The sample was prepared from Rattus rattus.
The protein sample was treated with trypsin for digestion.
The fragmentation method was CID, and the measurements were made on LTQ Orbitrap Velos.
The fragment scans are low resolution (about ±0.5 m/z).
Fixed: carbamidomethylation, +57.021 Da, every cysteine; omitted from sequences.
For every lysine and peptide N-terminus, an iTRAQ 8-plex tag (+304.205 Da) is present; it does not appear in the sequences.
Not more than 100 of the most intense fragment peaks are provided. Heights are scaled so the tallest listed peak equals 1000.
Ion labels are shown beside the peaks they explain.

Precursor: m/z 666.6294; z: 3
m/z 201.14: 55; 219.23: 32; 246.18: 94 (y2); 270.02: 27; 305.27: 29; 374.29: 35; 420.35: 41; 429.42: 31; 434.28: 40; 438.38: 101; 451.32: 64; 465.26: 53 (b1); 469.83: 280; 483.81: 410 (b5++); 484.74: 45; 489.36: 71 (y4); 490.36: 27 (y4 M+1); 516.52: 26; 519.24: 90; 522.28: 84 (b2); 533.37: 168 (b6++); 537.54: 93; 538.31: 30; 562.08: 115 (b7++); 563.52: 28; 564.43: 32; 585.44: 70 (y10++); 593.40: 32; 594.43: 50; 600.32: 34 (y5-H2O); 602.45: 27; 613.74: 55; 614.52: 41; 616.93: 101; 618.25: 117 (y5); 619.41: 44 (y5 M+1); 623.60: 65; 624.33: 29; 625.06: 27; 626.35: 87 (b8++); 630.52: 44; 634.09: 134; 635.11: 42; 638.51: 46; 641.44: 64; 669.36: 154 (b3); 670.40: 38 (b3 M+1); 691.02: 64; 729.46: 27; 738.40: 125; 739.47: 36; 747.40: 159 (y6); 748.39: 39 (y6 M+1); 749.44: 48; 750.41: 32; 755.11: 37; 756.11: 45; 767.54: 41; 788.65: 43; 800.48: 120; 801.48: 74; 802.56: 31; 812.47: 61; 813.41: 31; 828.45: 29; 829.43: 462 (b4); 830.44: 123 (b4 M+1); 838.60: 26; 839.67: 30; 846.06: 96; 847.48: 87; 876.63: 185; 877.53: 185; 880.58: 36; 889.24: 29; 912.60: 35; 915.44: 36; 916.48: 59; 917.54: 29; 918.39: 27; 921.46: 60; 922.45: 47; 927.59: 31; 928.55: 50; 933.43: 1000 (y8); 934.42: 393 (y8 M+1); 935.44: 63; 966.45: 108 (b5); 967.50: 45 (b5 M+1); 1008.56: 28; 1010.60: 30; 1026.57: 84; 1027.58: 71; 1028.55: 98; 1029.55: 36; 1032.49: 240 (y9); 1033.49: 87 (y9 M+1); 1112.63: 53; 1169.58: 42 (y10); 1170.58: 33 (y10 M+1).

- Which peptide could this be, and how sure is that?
  * CGFCHVGEEENEAR	confident, 99%

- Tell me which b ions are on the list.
  b1, b2, b3, b4, b5, b6, b7 and b8.

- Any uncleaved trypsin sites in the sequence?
  Zero.